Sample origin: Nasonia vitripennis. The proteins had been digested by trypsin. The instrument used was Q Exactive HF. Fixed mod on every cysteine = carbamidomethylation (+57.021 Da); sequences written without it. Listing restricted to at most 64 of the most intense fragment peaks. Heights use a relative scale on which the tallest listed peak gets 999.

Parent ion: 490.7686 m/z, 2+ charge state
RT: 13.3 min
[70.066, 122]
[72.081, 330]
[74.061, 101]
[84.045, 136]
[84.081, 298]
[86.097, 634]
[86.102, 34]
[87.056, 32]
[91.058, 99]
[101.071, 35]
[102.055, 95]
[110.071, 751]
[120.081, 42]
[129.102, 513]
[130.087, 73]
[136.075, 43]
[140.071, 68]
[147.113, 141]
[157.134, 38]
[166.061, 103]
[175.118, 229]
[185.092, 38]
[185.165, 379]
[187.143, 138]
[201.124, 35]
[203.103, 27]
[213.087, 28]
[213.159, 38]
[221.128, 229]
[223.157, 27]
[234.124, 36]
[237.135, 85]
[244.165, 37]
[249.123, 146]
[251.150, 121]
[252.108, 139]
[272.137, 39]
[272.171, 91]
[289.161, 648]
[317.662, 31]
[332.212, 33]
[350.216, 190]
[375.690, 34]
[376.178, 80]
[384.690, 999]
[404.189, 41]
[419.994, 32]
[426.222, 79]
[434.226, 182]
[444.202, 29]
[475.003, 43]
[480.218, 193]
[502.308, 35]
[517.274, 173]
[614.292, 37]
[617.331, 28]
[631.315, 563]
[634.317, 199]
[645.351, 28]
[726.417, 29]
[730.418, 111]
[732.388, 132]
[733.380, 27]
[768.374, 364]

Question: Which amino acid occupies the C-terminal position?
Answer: Residue: arginine (R).

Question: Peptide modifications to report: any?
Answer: No modifications to list.

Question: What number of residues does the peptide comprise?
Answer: 8 residues long.

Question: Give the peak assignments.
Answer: 175.118: y1, 289.161: y2, 404.189: y3, 517.274: y4, 631.315: y5, 768.374: y6, 384.690: y6 2+, 434.226: y7 2+, 213.159: b2, 350.216: b3, 272.137: y2-NH3, 614.292: y5-NH3, 375.690: y6-H2O 2+, 376.178: y6-NH3 2+, 332.212: b3-H2O, 185.165: a2, 237.135: int. VH, 252.108: int. HN, 480.218: int. HNLD, 72.081: V immonium, 86.097: L/I immonium, 87.056: N immonium, 110.071: H immonium

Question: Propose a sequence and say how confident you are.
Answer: IVHNLDNR, confident, 99%

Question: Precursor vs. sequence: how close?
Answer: Calculation gives m/z 490.7672, hence an error of +2.8 ppm.

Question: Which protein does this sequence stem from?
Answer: Serrate RNA effector molecule homolog (A0A7M7GE06), residues 616 to 623; it is shared, with other genes numbering 5.

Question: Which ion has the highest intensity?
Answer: m/z: 384.690 | Ion: y6 2+ | Description: the last 6 residues (HNLDNR), charge 2+

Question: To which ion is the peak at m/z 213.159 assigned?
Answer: That peak, m/z 213.159, is b2: the first 2 residues (IV), charge 1+.